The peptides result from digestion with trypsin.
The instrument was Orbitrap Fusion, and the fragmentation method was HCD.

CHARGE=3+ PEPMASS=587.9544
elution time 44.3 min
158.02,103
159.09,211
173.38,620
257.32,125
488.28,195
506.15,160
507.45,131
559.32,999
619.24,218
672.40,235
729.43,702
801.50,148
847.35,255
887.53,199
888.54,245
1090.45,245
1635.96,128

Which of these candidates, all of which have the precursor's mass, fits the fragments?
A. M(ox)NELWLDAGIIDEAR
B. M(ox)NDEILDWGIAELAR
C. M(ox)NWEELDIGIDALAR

B
The b and y ion matches total 0 for A, 8 for B and 0 for C.

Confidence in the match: 99%
Peak labels:
immonium W	159.09
y4	488.28
b4	506.15
y5	559.32
b5	619.24
y6	672.40
y7	729.43
b7	847.35
b9	1090.45